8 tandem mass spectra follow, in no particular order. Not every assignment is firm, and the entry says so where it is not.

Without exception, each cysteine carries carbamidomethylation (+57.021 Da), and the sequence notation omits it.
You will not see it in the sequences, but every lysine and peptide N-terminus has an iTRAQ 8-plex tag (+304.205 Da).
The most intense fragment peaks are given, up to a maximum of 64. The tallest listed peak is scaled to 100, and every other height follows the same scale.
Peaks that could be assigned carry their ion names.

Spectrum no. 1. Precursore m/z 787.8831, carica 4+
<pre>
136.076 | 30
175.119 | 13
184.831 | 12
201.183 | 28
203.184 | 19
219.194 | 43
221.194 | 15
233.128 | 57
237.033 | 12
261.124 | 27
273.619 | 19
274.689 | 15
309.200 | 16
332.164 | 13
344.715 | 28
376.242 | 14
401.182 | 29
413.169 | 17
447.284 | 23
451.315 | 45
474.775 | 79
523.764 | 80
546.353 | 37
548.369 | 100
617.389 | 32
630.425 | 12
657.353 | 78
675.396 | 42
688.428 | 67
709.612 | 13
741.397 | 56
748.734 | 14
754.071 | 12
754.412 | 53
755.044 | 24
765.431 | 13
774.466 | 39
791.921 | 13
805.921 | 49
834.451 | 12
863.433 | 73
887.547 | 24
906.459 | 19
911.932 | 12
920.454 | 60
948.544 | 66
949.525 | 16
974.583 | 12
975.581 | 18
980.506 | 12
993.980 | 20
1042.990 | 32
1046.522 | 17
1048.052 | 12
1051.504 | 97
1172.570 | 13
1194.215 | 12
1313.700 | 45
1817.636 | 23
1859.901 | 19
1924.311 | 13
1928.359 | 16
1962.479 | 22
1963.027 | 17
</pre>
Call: no confident match

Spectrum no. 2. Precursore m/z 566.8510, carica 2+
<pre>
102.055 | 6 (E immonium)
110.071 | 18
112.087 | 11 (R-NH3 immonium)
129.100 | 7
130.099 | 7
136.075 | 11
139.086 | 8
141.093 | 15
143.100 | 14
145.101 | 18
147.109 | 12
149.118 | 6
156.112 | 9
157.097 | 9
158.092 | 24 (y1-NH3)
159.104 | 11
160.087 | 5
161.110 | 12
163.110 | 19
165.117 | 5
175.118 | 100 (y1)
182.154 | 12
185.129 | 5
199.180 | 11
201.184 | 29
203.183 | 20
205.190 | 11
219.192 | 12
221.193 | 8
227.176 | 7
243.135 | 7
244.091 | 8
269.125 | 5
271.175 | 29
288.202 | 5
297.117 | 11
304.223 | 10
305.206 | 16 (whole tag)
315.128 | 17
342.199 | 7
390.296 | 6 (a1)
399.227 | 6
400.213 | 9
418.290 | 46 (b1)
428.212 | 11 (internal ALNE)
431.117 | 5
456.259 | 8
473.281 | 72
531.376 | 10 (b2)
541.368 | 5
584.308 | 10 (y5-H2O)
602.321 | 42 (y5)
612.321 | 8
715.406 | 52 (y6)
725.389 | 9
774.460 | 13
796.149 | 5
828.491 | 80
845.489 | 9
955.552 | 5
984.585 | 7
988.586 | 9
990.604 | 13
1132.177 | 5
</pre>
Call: LLALNER - 98%
Calculated mass: 1131.6919 Da
Mass error: -3.9 ppm

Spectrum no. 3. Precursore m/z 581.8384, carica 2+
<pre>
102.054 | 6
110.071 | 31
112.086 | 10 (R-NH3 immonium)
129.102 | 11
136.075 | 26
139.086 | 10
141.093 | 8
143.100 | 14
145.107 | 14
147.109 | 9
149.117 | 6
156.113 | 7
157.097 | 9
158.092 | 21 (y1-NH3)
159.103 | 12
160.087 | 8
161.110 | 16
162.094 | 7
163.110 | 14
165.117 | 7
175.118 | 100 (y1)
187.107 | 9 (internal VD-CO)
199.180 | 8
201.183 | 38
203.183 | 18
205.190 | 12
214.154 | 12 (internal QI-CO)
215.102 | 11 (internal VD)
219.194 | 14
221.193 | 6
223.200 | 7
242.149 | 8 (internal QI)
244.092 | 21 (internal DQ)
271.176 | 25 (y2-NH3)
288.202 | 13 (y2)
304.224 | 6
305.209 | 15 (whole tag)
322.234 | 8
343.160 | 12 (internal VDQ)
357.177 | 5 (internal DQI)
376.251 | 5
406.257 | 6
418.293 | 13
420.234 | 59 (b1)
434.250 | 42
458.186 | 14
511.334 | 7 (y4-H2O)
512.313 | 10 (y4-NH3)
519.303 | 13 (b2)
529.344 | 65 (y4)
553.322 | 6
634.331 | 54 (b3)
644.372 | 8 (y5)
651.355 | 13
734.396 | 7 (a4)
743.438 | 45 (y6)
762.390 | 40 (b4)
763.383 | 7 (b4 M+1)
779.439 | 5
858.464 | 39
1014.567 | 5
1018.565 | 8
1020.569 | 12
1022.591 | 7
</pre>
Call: DVDQIIR - 99%
Calculated mass: 1161.6660 Da
Mass error: -3.3 ppm

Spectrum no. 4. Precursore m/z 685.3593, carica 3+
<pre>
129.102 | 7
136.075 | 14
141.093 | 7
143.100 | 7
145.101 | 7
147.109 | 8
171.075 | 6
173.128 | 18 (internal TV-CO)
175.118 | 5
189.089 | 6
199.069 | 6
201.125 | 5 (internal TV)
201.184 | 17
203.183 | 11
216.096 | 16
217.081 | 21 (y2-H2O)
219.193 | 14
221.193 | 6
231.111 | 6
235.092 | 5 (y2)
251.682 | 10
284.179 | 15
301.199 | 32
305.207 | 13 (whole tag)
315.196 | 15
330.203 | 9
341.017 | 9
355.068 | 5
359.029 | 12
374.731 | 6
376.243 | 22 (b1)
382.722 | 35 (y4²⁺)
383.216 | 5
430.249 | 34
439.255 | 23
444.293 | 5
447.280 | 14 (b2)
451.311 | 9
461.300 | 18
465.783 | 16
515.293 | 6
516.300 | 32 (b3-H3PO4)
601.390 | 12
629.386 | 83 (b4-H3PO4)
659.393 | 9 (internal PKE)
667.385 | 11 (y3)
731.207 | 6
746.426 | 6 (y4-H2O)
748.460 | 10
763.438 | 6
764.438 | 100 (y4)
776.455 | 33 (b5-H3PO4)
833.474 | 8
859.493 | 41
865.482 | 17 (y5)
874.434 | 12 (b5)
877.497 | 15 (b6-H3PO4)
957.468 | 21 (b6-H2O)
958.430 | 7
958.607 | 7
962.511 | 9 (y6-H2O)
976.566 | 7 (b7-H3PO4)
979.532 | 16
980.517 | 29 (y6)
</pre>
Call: AAS[+79.9663]LFTVN[+0.9840]TPKES - 80%; AAS[+79.9663]LFTVNTPKES with an M+1 precursor - 10%

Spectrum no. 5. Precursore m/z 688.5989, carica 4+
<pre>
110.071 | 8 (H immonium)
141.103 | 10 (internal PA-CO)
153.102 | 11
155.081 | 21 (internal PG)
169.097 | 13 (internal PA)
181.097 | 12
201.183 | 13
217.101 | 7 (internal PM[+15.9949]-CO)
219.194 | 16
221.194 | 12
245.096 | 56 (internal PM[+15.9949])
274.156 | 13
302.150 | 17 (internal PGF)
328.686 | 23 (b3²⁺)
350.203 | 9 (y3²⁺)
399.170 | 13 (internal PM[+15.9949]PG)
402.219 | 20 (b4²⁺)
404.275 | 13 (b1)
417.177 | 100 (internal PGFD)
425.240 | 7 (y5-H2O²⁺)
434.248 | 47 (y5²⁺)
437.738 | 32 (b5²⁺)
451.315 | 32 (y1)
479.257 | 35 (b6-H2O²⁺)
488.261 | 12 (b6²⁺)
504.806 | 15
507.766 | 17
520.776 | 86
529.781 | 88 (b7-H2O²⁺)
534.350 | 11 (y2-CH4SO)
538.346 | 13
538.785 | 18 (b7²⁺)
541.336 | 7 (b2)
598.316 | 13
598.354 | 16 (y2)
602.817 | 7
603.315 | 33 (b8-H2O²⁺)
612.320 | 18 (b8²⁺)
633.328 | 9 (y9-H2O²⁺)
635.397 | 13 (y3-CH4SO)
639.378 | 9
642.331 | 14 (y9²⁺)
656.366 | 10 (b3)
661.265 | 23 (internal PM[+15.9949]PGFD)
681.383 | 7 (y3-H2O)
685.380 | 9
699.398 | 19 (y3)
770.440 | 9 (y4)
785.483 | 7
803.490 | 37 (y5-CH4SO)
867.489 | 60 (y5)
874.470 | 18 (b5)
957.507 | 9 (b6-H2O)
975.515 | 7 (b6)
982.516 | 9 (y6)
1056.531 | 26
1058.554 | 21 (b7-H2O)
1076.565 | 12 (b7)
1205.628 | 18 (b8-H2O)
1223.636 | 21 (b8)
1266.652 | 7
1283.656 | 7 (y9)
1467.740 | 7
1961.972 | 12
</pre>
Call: VHDFATTFPM[+15.9949]PGFDPATM[+15.9949]K with an M+1 precursor - 80%; VHDFATTFP[+15.9949]MPGFDPATM[+15.9949]K with an M+1 precursor - 15%

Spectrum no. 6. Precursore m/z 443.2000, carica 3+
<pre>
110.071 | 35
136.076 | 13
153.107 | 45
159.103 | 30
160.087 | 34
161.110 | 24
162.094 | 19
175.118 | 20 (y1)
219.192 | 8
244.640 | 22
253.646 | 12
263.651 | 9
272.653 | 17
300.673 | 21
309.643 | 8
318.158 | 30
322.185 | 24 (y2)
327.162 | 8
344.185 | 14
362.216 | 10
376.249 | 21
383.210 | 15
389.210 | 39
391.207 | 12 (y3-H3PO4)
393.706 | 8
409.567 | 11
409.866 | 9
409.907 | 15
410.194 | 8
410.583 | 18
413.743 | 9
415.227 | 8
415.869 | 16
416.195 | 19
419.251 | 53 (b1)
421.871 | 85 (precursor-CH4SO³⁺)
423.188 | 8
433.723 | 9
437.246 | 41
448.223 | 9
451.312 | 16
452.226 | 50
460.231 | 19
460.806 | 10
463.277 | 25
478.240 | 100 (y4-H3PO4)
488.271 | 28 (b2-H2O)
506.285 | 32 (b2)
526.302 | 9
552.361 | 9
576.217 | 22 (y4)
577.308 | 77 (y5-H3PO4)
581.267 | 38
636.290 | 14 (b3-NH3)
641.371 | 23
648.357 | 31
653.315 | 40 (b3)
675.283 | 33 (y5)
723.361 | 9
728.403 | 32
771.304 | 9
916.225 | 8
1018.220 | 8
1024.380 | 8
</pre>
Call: NSM[+15.9949]VSS[+79.9663]FR - 80%; NSM[+15.9949]VS[+79.9663]SFR - 10%

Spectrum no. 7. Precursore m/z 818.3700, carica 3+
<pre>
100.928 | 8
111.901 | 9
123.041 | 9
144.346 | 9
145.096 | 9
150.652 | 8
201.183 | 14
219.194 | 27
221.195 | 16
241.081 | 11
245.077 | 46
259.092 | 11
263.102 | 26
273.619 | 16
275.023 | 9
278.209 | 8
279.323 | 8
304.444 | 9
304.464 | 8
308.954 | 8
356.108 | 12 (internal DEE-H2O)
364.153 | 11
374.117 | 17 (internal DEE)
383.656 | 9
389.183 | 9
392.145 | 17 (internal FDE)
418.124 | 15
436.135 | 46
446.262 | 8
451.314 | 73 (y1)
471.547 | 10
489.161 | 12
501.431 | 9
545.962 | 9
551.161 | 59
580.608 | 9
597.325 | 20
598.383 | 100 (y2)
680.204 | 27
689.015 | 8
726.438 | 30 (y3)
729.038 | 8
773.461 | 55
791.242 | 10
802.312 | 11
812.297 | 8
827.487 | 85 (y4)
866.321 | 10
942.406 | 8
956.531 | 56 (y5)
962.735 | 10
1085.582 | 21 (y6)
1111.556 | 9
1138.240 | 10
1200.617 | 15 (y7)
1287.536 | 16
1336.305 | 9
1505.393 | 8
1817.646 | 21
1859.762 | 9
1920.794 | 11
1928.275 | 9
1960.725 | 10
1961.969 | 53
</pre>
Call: DFGWDT[+79.9663]FDEETQFK - 99%
Calculated mass: 2452.1085 Da
Mass error: -8.3 ppm

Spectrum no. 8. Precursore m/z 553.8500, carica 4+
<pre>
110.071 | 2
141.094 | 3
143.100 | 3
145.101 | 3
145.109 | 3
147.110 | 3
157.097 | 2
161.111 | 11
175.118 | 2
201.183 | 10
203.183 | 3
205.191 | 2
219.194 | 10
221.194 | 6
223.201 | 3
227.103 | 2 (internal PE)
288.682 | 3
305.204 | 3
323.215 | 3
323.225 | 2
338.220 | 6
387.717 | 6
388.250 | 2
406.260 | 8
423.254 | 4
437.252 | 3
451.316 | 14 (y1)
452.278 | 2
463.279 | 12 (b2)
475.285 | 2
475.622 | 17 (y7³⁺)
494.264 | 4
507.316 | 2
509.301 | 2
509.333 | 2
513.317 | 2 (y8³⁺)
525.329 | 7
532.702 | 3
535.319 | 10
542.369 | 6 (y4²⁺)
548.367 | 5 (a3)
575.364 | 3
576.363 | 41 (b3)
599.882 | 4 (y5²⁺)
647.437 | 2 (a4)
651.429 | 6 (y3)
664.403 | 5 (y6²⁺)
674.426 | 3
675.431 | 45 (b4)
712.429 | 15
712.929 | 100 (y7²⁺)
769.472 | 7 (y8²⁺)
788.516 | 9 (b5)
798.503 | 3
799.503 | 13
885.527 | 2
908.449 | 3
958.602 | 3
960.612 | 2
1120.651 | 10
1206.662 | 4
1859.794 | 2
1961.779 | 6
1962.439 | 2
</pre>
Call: SAIVIPEDKVTK - 99%
Calculated mass: 2211.3606 Da
Mass error: +4.6 ppm

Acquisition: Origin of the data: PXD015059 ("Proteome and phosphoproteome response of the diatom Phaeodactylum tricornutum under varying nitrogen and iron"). Taxonomy: Phaeodactylum tricornutum. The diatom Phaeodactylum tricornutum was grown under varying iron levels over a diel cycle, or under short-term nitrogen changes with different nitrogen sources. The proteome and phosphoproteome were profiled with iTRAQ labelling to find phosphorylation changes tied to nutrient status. For these measurements the instrument was LTQ Orbitrap Velos.